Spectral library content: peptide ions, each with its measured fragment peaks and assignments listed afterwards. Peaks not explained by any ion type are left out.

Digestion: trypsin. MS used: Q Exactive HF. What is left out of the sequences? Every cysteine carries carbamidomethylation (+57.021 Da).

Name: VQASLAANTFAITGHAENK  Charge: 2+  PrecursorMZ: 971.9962
129.1024: 17 y1-H2O / 186.0873: 25 int AN / 211.1075: 16 b2-NH3 / 228.1345: 100 b2 / 254.1502: 18 int ASL-H2O
272.1607: 17 int ASL / 299.1708: 47 b3 / 368.1925: 30 b4-H2O / 386.2042: 20 b4 / 390.1976: 15 y3
461.2368: 26 y4 / 598.2895: 18 y5 / 655.3130: 32 y6 / 756.3627: 57 y7 / 869.4429: 31 y8
940.4804: 31 y9 / 1087.5471: 39 y10 / 1188.5895: 25 y11 / 1302.6416: 57 y12 / 1356.6392: 21 y13-NH3
1373.6716: 72 y13 / 1427.6760: 14 y14-NH3 / 1444.7158: 53 y14 / 1715.8640: 21 y17 / 1716.8602: 26 y17 isotope
Certainty: high, 90%

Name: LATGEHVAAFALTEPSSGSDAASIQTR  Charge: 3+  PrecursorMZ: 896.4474
120.0810: 17 imm. F / 185.0926: 9 int PS / 268.1661: 12 b3-H2O / 499.2580: 9 b10 2+ / 604.3399: 15 y5
638.8092: 59 y13 2+ / 675.3784: 16 y6 / 708.3648: 9 b7 / 746.4157: 25 y7 / 779.4023: 12 b8
850.4409: 17 b9 / 861.4390: 11 y8 / 948.4694: 11 y9 / 979.4984: 10 b10-H2O / 997.5128: 20 b10
1005.4969: 21 y10 / 1068.5474: 42 b11 / 1092.5292: 16 y11 / 1179.5507: 16 y12 / 1181.6362: 15 b12
1182.6360: 15 b12 isotope / 1258.5942: 9 y13-H2O / 1264.6650: 9 b13-H2O / 1276.6107: 100 y13 / 1411.7148: 11 b14
1412.7197: 12 b14 isotope
Certainty: very high, 99%